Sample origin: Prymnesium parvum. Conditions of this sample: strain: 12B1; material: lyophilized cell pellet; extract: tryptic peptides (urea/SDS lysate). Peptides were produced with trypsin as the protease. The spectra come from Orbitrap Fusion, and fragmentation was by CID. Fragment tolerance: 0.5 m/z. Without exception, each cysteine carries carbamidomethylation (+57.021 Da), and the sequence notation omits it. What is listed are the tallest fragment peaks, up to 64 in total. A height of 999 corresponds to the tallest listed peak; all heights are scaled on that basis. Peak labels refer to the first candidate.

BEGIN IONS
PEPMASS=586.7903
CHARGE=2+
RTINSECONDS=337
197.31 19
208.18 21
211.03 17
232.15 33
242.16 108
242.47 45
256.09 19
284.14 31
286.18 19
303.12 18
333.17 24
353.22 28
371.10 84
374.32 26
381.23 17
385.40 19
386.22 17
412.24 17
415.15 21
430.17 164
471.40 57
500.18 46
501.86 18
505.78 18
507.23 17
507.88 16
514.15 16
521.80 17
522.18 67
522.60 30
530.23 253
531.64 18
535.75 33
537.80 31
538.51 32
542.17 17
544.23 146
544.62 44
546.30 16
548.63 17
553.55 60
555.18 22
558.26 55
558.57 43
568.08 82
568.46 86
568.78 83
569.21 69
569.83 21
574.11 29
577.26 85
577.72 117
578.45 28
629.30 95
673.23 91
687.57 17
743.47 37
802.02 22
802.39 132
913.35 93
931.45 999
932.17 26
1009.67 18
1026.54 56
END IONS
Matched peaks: 333.17 is y3, 430.17 is y4, 544.23 is y5, 673.23 is y6, 802.39 is y7, 931.45 is y8, 530.23 is y9^2+, 242.16 is b2, 371.10 is b3, 500.18 is b4, 629.30 is b5, 743.47 is b6, 1026.54 is b9, 913.35 is y8-H2O, 353.22 is b3-H2O, 577.72 is precursor-H2O^2+
Sequences that fit:
* IKEEENPGEK [99%]
Modifications: none | Calculated monoisotopic mass: 1171.5721 Da | Share of listed intensity explained: 62% | Bond coverage: 8 of 9 | From protein: PS II complex 12 kDa extrinsic protein (AB1Y20_004426, A0AB34IW75) | Protein positions: 107-116